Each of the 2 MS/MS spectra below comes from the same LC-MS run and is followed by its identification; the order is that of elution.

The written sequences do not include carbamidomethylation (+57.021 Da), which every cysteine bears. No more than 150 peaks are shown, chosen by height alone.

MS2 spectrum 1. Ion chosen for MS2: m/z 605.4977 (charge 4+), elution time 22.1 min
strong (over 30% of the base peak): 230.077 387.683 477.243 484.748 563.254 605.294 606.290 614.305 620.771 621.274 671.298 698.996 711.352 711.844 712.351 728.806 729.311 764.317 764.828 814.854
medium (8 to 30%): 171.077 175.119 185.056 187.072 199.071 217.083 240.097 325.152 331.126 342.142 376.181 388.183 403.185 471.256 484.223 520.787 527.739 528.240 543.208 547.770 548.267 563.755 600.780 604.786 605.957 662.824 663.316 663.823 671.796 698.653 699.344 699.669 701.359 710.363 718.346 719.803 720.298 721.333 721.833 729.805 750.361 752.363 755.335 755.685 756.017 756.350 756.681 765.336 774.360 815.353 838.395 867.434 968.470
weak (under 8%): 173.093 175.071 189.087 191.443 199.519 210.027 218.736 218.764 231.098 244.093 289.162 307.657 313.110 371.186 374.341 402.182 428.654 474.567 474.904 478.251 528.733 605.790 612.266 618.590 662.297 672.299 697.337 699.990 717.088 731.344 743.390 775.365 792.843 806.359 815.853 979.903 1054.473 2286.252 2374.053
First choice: DNTESDQTADTDASESHHSTNR as its M+1 isotope, probable
Annotation:
m/z 175.119: y1 +R
m/z 289.162: y2 +N
m/z 477.243: y4 +ST
m/z 614.305: y5 +H
m/z 307.657: y5^2
m/z 376.181: y6^2 +H
m/z 838.395: y7 +S
m/z 484.223: y8^2 +E
m/z 1054.473: y9 +S
m/z 527.739: y9^2
m/z 563.254: y10^2 +A
m/z 620.771: y11^2 +D
m/z 671.298: y12^2 +T
m/z 728.806: y13^2 +D
m/z 764.317: y14^2 +A
m/z 814.854: y15^2 +T
m/z 979.903: y18^2 +SDQ
m/z 230.077: b2 +DN
m/z 331.126: b3 +T
m/z 612.266: y11-NH3^2
m/z 662.297: y12-H2O^2
m/z 719.803: y13-H2O^2
m/z 720.298: y13-NH3^2
m/z 755.335: y14-H2O^2
m/z 313.110: b3-H2O
m/z 171.077: ST-H2O internal
m/z 173.093: TA internal
m/z 187.072: AD internal
m/z 189.087: ST internal
m/z 199.071: ES-H2O internal
m/z 217.083: ES internal
m/z 231.098: TE internal
m/z 244.093: DQ internal
m/z 478.251: y4 iso1
m/z 528.240: y9^2 iso1
m/z 563.755: y10^2 iso1
m/z 621.274: y11^2 iso1
m/z 671.796: y12^2 iso1
m/z 672.299: y12^2 iso2
m/z 729.311: y13^2 iso1
m/z 815.353: y15^2 iso1
m/z 815.853: y15^2 iso2

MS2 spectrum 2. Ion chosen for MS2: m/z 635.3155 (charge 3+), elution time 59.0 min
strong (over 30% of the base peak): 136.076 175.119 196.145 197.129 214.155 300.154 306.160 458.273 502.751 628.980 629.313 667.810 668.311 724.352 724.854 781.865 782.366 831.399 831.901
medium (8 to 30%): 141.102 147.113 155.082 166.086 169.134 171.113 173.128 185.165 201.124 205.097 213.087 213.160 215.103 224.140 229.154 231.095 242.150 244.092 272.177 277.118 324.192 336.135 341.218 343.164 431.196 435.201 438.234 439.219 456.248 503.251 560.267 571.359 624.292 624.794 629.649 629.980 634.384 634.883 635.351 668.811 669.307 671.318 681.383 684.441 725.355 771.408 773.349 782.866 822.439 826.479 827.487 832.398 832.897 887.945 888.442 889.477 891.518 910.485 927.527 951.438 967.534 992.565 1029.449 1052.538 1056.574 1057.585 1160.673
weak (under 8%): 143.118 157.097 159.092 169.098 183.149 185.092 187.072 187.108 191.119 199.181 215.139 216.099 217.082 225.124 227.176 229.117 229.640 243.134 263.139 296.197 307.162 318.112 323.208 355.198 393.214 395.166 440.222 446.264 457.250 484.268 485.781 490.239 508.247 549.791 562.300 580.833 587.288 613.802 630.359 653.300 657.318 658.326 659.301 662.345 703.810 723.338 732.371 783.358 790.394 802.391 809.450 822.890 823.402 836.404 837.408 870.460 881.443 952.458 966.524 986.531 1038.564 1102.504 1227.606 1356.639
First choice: QLVDISQDNALRDEMR as its M+1 isotope, probable
Annotation:
m/z 175.119: y1 +R
m/z 306.160: y2 +M
m/z 435.201: y3 +E
m/z 502.751: y8^2
m/z 560.267: y9^2 +D
m/z 624.292: y10^2 +Q
m/z 667.810: y11^2 +S
m/z 724.352: y12^2 +I
m/z 781.865: y13^2 +D
m/z 831.399: y14^2 +V
m/z 887.945: y15^2 +L
m/z 242.150: b2 +QL
m/z 341.218: b3 +V
m/z 456.248: b4 +D
m/z 802.391: y6-NH3
m/z 1102.504: y9-NH3
m/z 659.301: y11-NH3^2
m/z 773.349: y13-NH3^2
m/z 822.890: y14-NH3^2
m/z 224.140: b2-H2O
m/z 225.124: b2-NH3
m/z 323.208: b3-H2O
m/z 324.192: b3-NH3
m/z 438.234: b4-H2O
m/z 439.219: b4-NH3
m/z 881.443: b8-H2O
m/z 790.394: b14-H2O^2
m/z 214.155: a2
m/z 628.980: precursor-H2O^3
m/z 173.128: IS-CO internal
m/z 185.165: LV-CO internal
m/z 187.108: VD-CO internal
m/z 201.124: IS internal
m/z 213.160: LV internal
m/z 215.103: VD internal
m/z 216.099: SQ internal
m/z 229.117: DI internal
m/z 244.092: QD internal
m/z 307.162: y2 iso1
m/z 440.222: b4-NH3 iso1
m/z 457.250: b4 iso1
m/z 503.251: y8^2 iso1
m/z 624.794: y10^2 iso1
m/z 629.313: precursor-H2O^3 iso1
m/z 629.649: precursor-H2O^3 iso2
m/z 629.980: precursor-H2O^3 iso3
m/z 668.311: y11^2 iso1
m/z 668.811: y11^2 iso2
m/z 669.307: y11^2 iso3
m/z 724.854: y12^2 iso1
m/z 725.355: y12^2 iso2
m/z 782.366: y13^2 iso1
m/z 782.866: y13^2 iso2
m/z 831.901: y14^2 iso1
m/z 832.398: y14^2 iso2
m/z 832.897: y14^2 iso3
m/z 888.442: y15^2 iso1

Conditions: The sample was prepared from Homo sapiens. Conditions of this sample: material: lung tissue; clinical group: lung adenocarcinoma tumor; method: nanoLC-MS/MS, Q Exactive Plus, data-dependent, label-free. Fragmentation by HCD.